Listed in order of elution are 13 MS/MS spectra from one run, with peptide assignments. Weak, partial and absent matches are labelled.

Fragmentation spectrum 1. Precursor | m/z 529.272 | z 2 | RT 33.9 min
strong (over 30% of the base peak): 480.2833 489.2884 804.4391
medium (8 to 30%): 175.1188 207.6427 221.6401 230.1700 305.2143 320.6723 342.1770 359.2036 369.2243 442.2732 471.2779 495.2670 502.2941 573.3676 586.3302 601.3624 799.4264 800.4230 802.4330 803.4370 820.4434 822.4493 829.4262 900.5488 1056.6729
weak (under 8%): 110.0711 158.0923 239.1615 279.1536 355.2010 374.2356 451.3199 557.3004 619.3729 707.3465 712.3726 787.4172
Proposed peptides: {"(+304.21)-S(+79.97)AGVPSR": 0.98}
Formula: C35[13C]7H74N11[15N]2O16P; Theoretical neutral mass: 1056.5290 Da; Neutral mass: 1056.529 Da
Peaks accounted for: 480.2833 is precursor-H3PO4++, 175.1188 is y1, 342.1770 is y3-NH3, 359.2036 is y3, 601.3624 is b4-H3PO4, 502.2941 is b3-H3PO4, 305.2143 is cleaved tag, 586.3302 is y6, 158.0923 is y1-NH3

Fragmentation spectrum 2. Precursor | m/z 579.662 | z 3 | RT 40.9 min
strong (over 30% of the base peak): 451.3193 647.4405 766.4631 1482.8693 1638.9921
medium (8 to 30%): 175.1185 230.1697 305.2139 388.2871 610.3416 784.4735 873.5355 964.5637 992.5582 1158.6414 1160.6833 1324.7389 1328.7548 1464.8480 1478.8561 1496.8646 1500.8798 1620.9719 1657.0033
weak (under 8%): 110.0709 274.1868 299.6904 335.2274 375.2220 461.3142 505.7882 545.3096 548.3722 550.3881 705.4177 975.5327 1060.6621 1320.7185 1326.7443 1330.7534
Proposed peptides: {"(+304.21)-RHVS(+79.97)PEPVK(+304.21)": 0.99}
Formula: C62[13C]14H128N17[15N]4O22P; Theoretical neutral mass: 1735.9632 Da; Neutral mass: 1735.964 Da
Peaks accounted for: 766.4631 is b4-H3PO4, 647.4405 is y3, 451.3193 is y1, 992.5582 is b6-H3PO4, 873.5355 is y5, 305.2139 is cleaved tag, 550.3881 is y2, 461.3142 is b1, 299.6904 is b2++, 110.0709 is Imm-H, 545.3096 is b7-H3PO4++

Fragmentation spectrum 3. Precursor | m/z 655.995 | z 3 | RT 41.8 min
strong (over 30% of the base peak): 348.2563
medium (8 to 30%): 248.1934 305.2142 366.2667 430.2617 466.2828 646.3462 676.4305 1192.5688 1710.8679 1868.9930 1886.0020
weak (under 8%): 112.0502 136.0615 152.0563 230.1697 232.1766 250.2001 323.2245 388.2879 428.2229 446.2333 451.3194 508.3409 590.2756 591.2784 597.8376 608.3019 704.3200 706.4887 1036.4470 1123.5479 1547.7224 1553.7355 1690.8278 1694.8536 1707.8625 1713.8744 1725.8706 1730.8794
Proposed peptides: {"(+304.21)-GMDGTSRNS(+79.97)PAGK(+304.21)": 0.85, "something else": 0.15}
Formula: C65[13C]14H135N20[15N]4O29PS; Theoretical neutral mass: 1964.9636 Da; Neutral mass: 1964.963 Da
Peaks accounted for: 1192.5688 is b9-H3PO4, 305.2142 is cleaved tag, 676.4305 is y4, 451.3194 is y1, 608.3019 is b3, 508.3409 is y2, 1123.5479 is b8

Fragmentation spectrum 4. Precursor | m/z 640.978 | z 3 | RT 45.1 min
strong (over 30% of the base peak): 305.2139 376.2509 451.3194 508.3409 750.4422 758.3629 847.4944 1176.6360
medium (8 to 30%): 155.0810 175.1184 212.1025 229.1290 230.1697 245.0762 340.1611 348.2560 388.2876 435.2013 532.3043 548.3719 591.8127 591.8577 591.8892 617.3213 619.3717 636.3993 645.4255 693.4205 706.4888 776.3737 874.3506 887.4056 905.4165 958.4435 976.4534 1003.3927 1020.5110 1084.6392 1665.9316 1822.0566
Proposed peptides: {"(+304.21)-ASS(+79.97)EDEAPGGQGK(+304.21)": 0.75, "(+304.21)-AS(+79.97)SEDEAPGGQGK(+304.21)": 0.25}
Neutral mass: 1919.912 Da
Peaks accounted for (top candidate): 847.4944 is y6, 508.3409 is y2, 451.3194 is y1, 376.2509 is b1, 750.4422 is y5, 305.2139 is cleaved tag, 976.4534 is b7-H3PO4, 905.4165 is b6-H3PO4, 693.4205 is y4, 776.3737 is b5-H3PO4, 155.0810 is internal-PG, 340.1611 is internal-PGGQ, 1003.3927 is b6, 874.3506 is b5, 212.1025 is internal-PGG, 619.3717 is y3-NH3, 348.2560 is a1, 245.0762 is internal-ED, 636.3993 is y3, 532.3043 is b3-H3PO4

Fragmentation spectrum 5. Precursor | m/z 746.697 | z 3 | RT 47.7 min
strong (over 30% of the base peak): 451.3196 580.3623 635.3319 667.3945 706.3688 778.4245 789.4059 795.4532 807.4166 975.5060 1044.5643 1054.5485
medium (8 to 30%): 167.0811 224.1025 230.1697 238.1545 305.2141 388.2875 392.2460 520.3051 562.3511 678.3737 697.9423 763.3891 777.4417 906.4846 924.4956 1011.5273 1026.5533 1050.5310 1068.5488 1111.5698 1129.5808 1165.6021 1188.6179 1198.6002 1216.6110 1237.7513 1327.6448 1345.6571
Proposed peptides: {"(+304.21)-SQDATVS(+79.97)PGSEQSEK(+304.21)": 0.99}
Formula: C77[13C]14H151N20[15N]4O38P; Theoretical neutral mass: 2237.0710 Da; Neutral mass: 2237.069 Da
Peaks accounted for: 807.4166 is b5, 667.3945 is y3, 635.3319 is b3, 451.3196 is y1, 706.3688 is b4, 975.5060 is b7-H3PO4, 580.3623 is y2, 789.4059 is b5-H2O, 795.4532 is y4, 778.4245 is y4-NH3, 906.4846 is b6, 1165.6021 is y8, 1068.5488 is y7, 1129.5808 is b9-H3PO4, 777.4417 is y4-H2O, 305.2141 is cleaved tag, 924.4956 is y5, 1216.6110 is b10-H3PO4, 1011.5273 is y6, 392.2460 is b1, 520.3051 is b2, 562.3511 is y2-H2O, 1050.5310 is y7-H2O, 1345.6571 is b11-H3PO4, 678.3737 is a4

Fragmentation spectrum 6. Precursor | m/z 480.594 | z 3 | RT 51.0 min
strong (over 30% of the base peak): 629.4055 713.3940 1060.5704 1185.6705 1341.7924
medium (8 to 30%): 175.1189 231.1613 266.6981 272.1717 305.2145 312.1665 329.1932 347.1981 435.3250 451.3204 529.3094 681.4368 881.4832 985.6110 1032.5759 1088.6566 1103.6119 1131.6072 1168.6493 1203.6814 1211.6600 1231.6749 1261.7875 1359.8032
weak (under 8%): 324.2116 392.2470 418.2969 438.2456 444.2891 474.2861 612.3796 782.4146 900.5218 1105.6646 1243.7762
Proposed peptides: {"(+304.21)-RVS(+79.97)PSSLPGR": 0.95}
Formula: C52[13C]7H104N17[15N]2O20P; Theoretical neutral mass: 1438.7618 Da; Neutral mass: 1438.760 Da
Peaks accounted for: 629.4055 is b3-H3PO4, 713.3940 is y7, 231.1613 is b1++, 312.1665 is y3-NH3, 329.1932 is y3, 175.1189 is y1, 529.3094 is y5, 881.4832 is y9-H3PO4, 305.2145 is cleaved tag, 782.4146 is y8-H3PO4, 900.5218 is b6-H3PO4

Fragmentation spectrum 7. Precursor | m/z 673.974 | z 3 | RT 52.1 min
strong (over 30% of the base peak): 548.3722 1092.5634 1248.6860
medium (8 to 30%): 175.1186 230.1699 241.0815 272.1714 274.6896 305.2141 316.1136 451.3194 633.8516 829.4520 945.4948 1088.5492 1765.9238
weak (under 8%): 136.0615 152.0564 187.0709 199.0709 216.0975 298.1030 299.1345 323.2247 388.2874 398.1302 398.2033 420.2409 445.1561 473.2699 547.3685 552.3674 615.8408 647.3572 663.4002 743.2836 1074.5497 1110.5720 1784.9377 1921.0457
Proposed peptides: {"(+42.01)-SEGESQTVVSSGS(+79.97)DPK(+304.21)": 0.30, "(+42.01)-SEGESQTVVS(+79.97)SGSDPK(+304.21)": 0.20, "(+42.01)-SEGESQTVVSS(+79.97)GSDPK(+304.21)": 0.20, "(+42.01)-SEGES(+79.97)QTVVSSGSDPK(+304.21)": 0.10, "something else": 0.20}
Neutral mass: 2018.900 Da
Peaks accounted for (top candidate): 548.3722 is y2, 451.3194 is y1, 274.6896 is y2++, 241.0815 is b2-H2O, 316.1136 is b3, 305.2141 is cleaved tag, 743.2836 is b7-H2O, 298.1030 is b3-H2O, 445.1561 is b4, 663.4002 is y3

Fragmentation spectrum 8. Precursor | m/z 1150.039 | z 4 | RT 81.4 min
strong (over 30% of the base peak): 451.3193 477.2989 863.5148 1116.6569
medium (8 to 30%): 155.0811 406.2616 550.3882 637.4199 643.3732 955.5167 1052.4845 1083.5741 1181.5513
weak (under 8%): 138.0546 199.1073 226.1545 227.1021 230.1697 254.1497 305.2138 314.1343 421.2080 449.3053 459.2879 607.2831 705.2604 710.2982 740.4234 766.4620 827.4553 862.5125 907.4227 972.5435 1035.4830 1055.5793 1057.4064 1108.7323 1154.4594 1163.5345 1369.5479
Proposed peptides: {"(+304.21)-TAPS(+79.97)PSQQPPPESSDNSQDSQSSTNNAEDLPGVPESVK(+304.21)": 0.90}
Formula: C175[13C]14H301N48[15N]4O78P; Theoretical neutral mass: 4596.1274 Da; Neutral mass: 4596.127 Da
Peaks accounted for: 863.5148 is y5, 477.2989 is b2, 1116.6569 is y8, 451.3193 is y1, 1083.5741 is b8-H3PO4, 637.4199 is y3, 643.3732 is b4-H3PO4, 1181.5513 is b8, 406.2616 is b1, 155.0811 is internal-PG, 955.5167 is b7-H3PO4, 550.3882 is y2, 766.4620 is y4, 227.1021 is internal-PE, 1035.4830 is b7-H2O, 314.1343 is internal-PES, 254.1497 is internal-PGV, 449.3053 is a2, 907.4227 is b6-H2O, 459.2879 is b2-H2O, 199.1073 is internal-PE-CO, 421.2080 is internal-PPPE, 305.2138 is cleaved tag, 1163.5345 is b8-H2O, 705.2604 is internal-PS(+79.97)PSQQ, 827.4553 is b6-H3PO4, 740.4234 is b5-H3PO4

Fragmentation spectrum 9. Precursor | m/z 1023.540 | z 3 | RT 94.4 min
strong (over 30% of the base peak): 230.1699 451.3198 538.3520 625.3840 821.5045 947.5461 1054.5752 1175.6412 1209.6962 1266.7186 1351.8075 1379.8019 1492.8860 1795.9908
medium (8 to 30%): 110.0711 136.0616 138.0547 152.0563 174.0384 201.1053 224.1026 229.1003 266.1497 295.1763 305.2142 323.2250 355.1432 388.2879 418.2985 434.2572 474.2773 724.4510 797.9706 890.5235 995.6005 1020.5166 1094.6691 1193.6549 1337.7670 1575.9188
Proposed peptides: {"(+304.21)-EK(+304.21)EVDGLLTSDPMGS(+79.97)PVSSK(+304.21)": 0.99}
Formula: C111[13C]21H222N25[15N]6O46PS; Theoretical neutral mass: 3067.5970 Da; Neutral mass: 3067.598 Da
Peaks accounted for: 625.3840 is y3, 1266.7186 is b6, 821.5045 is y5, 1379.8019 is b7, 1175.6412 is y9-H3PO4, 1209.6962 is b5, 451.3198 is y1, 1351.8075 is a7, 1795.9908 is b11, 538.3520 is y2, 1492.8860 is b8, 947.5461 is y7-H3PO4, 305.2142 is cleaved tag, 995.6005 is b3, 890.5235 is y6-H3PO4, 434.2572 is b1, 724.4510 is y4, 1094.6691 is b4, 1575.9188 is b9-H2O, 474.2773 is y7-H3PO4++, 229.1003 is internal-PM, 201.1053 is internal-PM-CO

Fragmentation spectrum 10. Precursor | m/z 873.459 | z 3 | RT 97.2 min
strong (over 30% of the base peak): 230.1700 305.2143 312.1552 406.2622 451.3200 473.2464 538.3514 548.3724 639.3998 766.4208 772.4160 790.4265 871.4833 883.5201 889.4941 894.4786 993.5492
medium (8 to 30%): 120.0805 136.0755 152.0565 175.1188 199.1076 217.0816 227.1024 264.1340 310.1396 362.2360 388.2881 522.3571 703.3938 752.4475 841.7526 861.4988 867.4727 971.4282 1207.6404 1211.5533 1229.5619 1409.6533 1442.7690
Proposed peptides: {"(+304.21)-TPEASVPTT(+79.97)PELQPFTSK(+304.21)": 0.75, "(+304.21)-TPEASVPT(+79.97)TPELQPFTSK(+304.21)": 0.15}
Neutral mass: 2617.355 Da
Peaks accounted for (top candidate): 883.5201 is y5, 451.3200 is y1, 889.4941 is b6, 790.4265 is b5, 871.4833 is b6-H2O, 406.2622 is b1, 305.2143 is cleaved tag, 538.3514 is y2, 772.4160 is b5-H2O, 639.3998 is y3, 120.0805 is Imm-F, 227.1024 is internal-PE, 703.3938 is b4, 861.4988 is a6, 199.1076 is internal-PT

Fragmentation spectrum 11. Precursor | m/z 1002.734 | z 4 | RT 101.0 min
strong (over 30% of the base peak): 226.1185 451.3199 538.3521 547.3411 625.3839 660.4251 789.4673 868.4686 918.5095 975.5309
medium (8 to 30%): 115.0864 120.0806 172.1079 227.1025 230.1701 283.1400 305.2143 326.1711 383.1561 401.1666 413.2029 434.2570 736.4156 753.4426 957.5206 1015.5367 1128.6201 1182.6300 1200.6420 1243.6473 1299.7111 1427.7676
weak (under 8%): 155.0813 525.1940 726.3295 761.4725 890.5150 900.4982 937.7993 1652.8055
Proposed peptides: {"(+304.21)-ELLEEGPQVQPSS(+79.97)EPEVSSTQEDLFDQSSK(+304.21)": 0.25, "(+304.21)-ELLEEGPQVQPSSEPEVS(+79.97)STQEDLFDQSSK(+304.21)": 0.20, "(+304.21)-ELLEEGPQVQPS(+79.97)SEPEVSSTQEDLFDQSSK(+304.21)": 0.20, "(+304.21)-ELLEEGPQVQPSSEPEVSS(+79.97)TQEDLFDQSSK(+304.21)": 0.20, "something else": 0.15}
Neutral mass: 4006.907 Da
Peaks accounted for (top candidate): 975.5309 is b6, 918.5095 is b5, 789.4673 is b4, 660.4251 is b3, 625.3839 is y3, 547.3411 is b2, 226.1185 is internal-PQ, 868.4686 is y5, 538.3521 is y2, 451.3199 is y1, 434.2570 is b1, 1015.5367 is y6, 1200.6420 is b8, 227.1025 is internal-EP, 1299.7111 is b9, 283.1400 is internal-GPQ, 753.4426 is y4, 326.1711 is internal-PEV, 957.5206 is b6-H2O, 1427.7676 is b10, 736.4156 is y4-NH3, 413.2029 is internal-PEVS, 305.2143 is cleaved tag, 120.0806 is Imm-F, 1128.6201 is y7, 1243.6473 is y8, 1182.6300 is b8-H2O, 155.0813 is internal-GP, 890.5150 is a5, 761.4725 is a4, 900.4982 is b5-H2O

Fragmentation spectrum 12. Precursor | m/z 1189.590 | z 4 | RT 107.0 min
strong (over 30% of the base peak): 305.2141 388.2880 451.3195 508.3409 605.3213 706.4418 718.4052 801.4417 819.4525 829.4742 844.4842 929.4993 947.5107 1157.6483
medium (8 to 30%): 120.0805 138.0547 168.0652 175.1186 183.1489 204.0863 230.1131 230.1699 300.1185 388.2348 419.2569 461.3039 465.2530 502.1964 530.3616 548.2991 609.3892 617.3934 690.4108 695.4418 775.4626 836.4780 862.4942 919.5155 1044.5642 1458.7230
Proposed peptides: {"(+304.21)-NEGITQPLPDSPK(+304.21)PMGTDQAIDALSSDFTC(+57.02)SS(+79.97)PTGK(+304.21)": 0.90}
Formula: C182[13C]21H328N45[15N]6O72PS2; Theoretical neutral mass: 4754.3278 Da; Neutral mass: 4754.331 Da
Peaks accounted for: 947.5107 is b6, 706.4418 is y4, 718.4052 is b4, 605.3213 is b3, 801.4417 is b5-H2O, 819.4525 is b5, 508.3409 is y2, 451.3195 is y1, 1157.6483 is b8, 929.4993 is b6-H2O, 305.2141 is cleaved tag, 829.4742 is internal-PDSPK(+304.21), 690.4108 is a4, 775.4626 is y5-H3PO4, 388.2348 is y5-H3PO4++, 609.3892 is y3, 419.2569 is b1, 548.2991 is b2, 617.3934 is internal-SPK(+304.21), 919.5155 is a6, 120.0805 is Imm-F, 230.1131 is internal-TQ, 502.1964 is internal-PMGTD, 862.4942 is y6-H3PO4, 300.1185 is internal-PDS, 530.3616 is internal-PK(+304.21), 1044.5642 is b7

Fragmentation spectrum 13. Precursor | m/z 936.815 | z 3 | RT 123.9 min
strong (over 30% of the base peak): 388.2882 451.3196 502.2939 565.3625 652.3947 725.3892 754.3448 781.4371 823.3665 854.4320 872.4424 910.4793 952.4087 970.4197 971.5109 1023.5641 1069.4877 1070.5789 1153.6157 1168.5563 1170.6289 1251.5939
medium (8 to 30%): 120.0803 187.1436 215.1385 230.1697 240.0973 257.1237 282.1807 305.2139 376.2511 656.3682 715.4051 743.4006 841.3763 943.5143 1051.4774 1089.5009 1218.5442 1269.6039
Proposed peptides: {"(+304.21)-AGS(+79.97)PGSEVVTLQQFLEESNK(+304.21)": 0.99}
Formula: C107[13C]14H197N26[15N]4O43P; Theoretical neutral mass: 2807.4240 Da; Neutral mass: 2807.423 Da
Peaks accounted for: 502.2939 is b3-H3PO4, 872.4424 is b7-H3PO4, 970.4197 is b7, 652.3947 is y3, 952.4087 is b7-H2O, 1069.4877 is b8, 910.4793 is y5, 971.5109 is b8-H3PO4, 451.3196 is y1, 781.4371 is y4, 754.3448 is b5, 823.3665 is b6-H2O, 1168.5563 is b9, 1251.5939 is b10-H2O, 565.3625 is y2, 1023.5641 is y6, 1070.5789 is b9-H3PO4, 1153.6157 is y7-NH3, 1170.6289 is y7, 305.2139 is cleaved tag, 656.3682 is b5-H3PO4, 257.1237 is internal-QQ, 743.4006 is b6-H3PO4, 376.2511 is b1, 187.1436 is internal-TL-CO, 120.0803 is Imm-F, 1051.4774 is b8-H2O, 841.3763 is b6, 215.1385 is internal-TL, 1269.6039 is b10

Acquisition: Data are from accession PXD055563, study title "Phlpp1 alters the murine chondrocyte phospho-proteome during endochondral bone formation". The sample was prepared from Mus musculus. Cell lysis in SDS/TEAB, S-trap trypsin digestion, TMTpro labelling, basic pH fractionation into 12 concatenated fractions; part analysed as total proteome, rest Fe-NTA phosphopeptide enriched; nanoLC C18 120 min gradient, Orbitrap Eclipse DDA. The sample: material: chondrocytes; extract: phosphopeptide enriched (Fe-NTA); fraction: 09. Protease: trypsin.